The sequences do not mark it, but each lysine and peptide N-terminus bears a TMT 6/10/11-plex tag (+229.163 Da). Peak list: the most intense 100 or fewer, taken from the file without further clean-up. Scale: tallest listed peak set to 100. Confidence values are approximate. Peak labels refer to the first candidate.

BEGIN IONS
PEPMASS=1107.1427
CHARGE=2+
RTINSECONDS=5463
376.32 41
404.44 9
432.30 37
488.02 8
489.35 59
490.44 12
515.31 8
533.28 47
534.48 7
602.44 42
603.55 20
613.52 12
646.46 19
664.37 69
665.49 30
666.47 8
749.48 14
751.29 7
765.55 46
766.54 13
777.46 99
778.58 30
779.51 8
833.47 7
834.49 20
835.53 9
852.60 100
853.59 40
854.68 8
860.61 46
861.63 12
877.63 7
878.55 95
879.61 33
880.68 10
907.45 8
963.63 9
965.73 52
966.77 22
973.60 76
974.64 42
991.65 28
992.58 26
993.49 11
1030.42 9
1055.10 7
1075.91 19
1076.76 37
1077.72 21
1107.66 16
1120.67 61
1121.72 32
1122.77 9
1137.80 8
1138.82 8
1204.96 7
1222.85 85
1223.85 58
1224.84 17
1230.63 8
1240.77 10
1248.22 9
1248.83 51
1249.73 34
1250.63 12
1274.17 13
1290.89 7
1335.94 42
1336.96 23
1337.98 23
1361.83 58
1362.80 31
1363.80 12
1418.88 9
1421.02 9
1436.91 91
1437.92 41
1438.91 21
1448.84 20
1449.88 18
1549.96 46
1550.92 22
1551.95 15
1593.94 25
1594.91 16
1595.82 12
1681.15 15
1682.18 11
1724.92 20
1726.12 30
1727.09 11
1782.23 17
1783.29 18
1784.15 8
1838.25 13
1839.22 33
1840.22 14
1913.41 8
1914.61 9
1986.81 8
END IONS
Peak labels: 376.32 (y1 +K), 489.35 (y2 +L), 602.44 (y3 +L), 765.55 (y4 +Y), 852.60 (y5 +S), 965.73 (y6 +L), 1222.85 (y8 +EQ), 1335.94 (y9 +I), 1436.91 (y10 +T), 1549.96 (y11 +L), 1681.15 (y12 +M), 1782.23 (y13 +T), 432.30 (b2 +AM), 533.28 (b3 +T), 664.37 (b4 +M), 777.46 (b5 +L), 878.55 (b6 +T), 991.65 (b7 +I), 1120.67 (b8 +E), 1248.83 (b9 +Q), 1361.83 (b10 +L), 1448.84 (b11 +S), 1724.92 (b13 +YL), 834.49 (y5-18), 1204.96 (y8-18), 1418.88 (y10-18), 515.31 (b3-18), 646.46 (b4-18), 860.61 (b6-18), 973.60 (b7-18), 1230.63 (b9-18), 1593.94 (b12-18), 404.44 (a2), 749.48 (a5), 963.63 (a7), 490.44 (y2 iso1), 534.48 (b3 iso1), 603.55 (y3 iso1), 665.49 (b4 iso1), 766.54 (y4 iso1), 778.58 (b5 iso1), 853.59 (y5 iso1), 861.63 (b6-18 iso1), 879.61 (b6 iso1), 966.77 (y6 iso1), 974.64 (b7-18 iso1), 1121.72 (b8 iso1), 1223.85 (y8 iso1), 1249.73 (b9 iso1), 1336.96 (y9 iso1), 1362.80 (b10 iso1), 1437.92 (y10 iso1), 1449.88 (b11 iso1), 1550.92 (y11 iso1), 1594.91 (b12-18 iso1), 1682.18 (y12 iso1), 1783.29 (y13 iso1)
Best match: AMTMLTIEQLSYLLK
Estimated confidence: 0.99
Modifications: only the fixed ones; Theoretical neutral mass: 2212.2617 Da; Mass error: +4.1 ppm; Share of listed intensity explained: 79%; Bonds covered: 13 of 14; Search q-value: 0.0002; Source protein: MYND-type zinc finger-containing chromatin reader ZMYND8 (ZMYND8, Q9ULU4); Protein positions: 145-159; Organism: Homo sapiens; Neutral mass: 2212.271 Da

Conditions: The origin of the sample is Homo sapiens. Experimental condition: extract: KDM4C chromatin immunoprecipitation (RIME). Digestion: trypsin. Spectra from LTQ Orbitrap Velos, fragmentation method CID. MS2 resolution: low (0.5 m/z tolerance).